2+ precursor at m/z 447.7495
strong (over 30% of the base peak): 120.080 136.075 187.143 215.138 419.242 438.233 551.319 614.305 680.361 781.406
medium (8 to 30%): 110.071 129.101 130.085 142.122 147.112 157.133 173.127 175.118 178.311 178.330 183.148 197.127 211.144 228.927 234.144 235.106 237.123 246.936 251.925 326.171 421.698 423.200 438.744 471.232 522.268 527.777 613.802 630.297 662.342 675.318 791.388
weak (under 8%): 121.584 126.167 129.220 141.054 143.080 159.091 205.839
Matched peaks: 147.112 -> y1, 234.144 -> y2, 438.233 -> y4, 551.319 -> y5, 680.361 -> y6, 781.406 -> y7, 215.138 -> b2, 129.101 -> y1-H2O, 130.085 -> y1-NH3, 662.342 -> y6-H2O, 197.127 -> b2-H2O, 326.171 -> b3-H2O, 187.143 -> a2, 438.744 -> p-H2O²⁺, 235.106 -> int(FS), 120.080 -> imm(F)
Candidate: LTELGFSK
Probability: 0.99
Molecular formula: C41H67N9O13 | Monoisotopic mass: 893.4858 Da | Backbone bonds with an ion: 6 of 7

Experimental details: Organisms in this study: Yarrowia lipolytica and Rhodotorula toruloides. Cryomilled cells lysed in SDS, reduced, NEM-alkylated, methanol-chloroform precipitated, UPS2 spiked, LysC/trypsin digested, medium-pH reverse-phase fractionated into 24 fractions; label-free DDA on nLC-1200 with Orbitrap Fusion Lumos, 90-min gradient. Sample conditions: strain: IFO0880; material: cells; method: label-free data-dependent acquisition, Orbitrap Fusion Lumos. The protease here was trypsin. Tandem mass spectra were obtained by HCD.